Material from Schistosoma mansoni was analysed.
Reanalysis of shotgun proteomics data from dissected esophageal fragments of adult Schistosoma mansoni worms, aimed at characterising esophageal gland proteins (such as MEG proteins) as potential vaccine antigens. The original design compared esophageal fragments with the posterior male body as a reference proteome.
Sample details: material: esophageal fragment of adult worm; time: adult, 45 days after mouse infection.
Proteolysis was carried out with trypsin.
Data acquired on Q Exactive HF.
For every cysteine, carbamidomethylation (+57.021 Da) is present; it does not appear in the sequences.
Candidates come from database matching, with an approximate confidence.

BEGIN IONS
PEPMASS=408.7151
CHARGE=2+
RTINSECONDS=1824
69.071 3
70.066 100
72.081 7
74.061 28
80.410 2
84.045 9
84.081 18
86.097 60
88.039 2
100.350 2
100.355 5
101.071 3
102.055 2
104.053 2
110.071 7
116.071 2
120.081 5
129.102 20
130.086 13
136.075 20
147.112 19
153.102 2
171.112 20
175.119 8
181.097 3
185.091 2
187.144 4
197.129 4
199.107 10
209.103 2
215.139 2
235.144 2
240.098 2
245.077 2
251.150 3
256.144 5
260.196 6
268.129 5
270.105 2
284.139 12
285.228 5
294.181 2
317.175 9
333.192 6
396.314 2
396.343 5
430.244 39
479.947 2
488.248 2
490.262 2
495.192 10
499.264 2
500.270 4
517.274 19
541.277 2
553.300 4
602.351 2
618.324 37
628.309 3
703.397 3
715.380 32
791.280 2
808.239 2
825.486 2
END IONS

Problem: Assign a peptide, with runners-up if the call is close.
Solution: TPTSPWK
Confidence in the match: almost certain

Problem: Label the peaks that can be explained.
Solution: y1 at 147.112; y2 at 333.192; y3 at 430.244; y4 at 517.274; y5 at 618.324; y6 at 715.380; b2 at 199.107; y1-18 at 129.102; y1-17 at 130.086; y4-18 at 499.264; b2-18 at 181.097; a1 at 74.061; a2 at 171.112; int(SP) at 185.091; int(PW-28) at 256.144; int(PW) at 284.139; P immonium at 70.066; K-17 immonium at 84.081

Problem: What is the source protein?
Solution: Fer-1-related (A0A5K4EP01), residues 955 to 961 (not unique: other genes encoding it, 4).

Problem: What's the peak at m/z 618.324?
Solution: The ion y5 accounts for m/z 618.324: the last 5 residues (TSPWK), charge 1+.

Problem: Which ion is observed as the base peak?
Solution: The peak at m/z 70.066 is assigned to P immonium, which represents the immonium ion of proline.

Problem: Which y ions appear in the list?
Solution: y1, y2, y3, y4, y5 and y6.